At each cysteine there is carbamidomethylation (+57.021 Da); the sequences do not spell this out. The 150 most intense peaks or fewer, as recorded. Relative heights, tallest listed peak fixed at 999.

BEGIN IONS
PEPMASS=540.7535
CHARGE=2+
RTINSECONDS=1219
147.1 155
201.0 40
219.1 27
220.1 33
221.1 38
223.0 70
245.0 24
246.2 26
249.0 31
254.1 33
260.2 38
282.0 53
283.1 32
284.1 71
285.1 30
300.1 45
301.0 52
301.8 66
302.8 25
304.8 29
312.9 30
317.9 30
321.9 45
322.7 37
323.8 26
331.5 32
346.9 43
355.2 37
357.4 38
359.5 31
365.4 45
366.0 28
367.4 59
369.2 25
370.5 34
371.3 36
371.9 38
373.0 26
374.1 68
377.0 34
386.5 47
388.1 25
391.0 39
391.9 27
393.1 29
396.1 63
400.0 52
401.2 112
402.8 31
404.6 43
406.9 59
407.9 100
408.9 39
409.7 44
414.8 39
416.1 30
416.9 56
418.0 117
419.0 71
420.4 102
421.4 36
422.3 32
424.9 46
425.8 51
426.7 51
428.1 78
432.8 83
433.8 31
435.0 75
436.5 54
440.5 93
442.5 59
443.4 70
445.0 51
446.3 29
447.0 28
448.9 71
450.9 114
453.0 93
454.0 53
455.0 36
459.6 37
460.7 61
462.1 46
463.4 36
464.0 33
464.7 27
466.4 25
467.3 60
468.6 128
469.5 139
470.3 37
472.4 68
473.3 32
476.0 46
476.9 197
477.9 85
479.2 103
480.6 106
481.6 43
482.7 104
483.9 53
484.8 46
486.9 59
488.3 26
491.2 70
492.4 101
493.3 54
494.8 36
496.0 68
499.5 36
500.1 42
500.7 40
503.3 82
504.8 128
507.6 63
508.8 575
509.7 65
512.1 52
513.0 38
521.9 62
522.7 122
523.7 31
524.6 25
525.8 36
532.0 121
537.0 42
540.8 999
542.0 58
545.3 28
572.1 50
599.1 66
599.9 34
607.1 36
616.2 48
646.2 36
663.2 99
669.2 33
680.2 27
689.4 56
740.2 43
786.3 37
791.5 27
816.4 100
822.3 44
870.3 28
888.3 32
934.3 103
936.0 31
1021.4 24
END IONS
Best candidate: REDM[+15.9949]DASLK [probable]
Modified residues: oxidation on M4; Calculated mass: 1079.4917 Da; Precursor mass error: +0.7 ppm; Intensity explained: 7%; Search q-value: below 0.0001; Protein's organism: Filifactor alocis; Precursor neutral mass: 1079.492 Da; Residues the ladder does not order: R1-D3, M4-D5, A6-S7
Interpreted peaks: 147.1 y1, 260.2 y2, 401.2 b3, 663.2 b5, 934.3 b8, 646.2 b5-NH3, 532.0 precursor-H2O²⁺

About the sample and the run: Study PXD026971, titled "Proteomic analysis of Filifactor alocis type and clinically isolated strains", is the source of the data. Sample species: Filifactor alocis. The sample: material: cells; medium: fastidious anaerobe agar; time: 3 days; extract: tryptic digest (PreOmics iST). The digest was prepared with trypsin. Data were collected with HCD fragmentation on Orbitrap Fusion. Fragments were measured at unit resolution, so match them within 0.5 m/z.